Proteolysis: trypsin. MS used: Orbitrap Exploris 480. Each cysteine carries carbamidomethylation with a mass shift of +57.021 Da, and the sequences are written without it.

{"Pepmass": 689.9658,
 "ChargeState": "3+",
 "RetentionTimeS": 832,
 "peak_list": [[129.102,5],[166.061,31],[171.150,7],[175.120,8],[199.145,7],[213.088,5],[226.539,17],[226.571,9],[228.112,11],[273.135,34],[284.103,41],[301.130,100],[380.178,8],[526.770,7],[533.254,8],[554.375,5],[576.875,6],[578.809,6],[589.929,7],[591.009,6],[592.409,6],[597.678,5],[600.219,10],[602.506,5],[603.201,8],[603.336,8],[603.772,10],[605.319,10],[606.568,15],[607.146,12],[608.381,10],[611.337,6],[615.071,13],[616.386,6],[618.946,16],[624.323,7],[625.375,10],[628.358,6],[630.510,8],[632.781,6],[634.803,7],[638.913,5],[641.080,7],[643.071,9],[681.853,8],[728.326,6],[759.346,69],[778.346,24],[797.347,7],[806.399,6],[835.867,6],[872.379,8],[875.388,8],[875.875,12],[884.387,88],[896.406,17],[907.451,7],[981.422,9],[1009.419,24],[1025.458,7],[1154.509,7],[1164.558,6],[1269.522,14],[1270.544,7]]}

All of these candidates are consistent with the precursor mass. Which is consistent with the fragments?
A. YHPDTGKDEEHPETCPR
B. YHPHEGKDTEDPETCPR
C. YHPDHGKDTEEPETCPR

Option: A; peptide: YHPDTGKDEEHPETCPR.

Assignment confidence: confident
Fragment matches: y1 (175.120) | internal PD (213.088) | a2 (273.135) | b2 (301.130) | y6++ (380.178) | y4 (533.254) | y15+++ (589.929) | y6 (759.346) | y13++ (778.346) | y14++ (835.867) | y15-H2O++ (875.388) | y15-NH3++ (875.875) | y15++ (884.387) | y7 (896.406) | y8 (1025.458) | y9 (1154.509) | y10 (1269.522)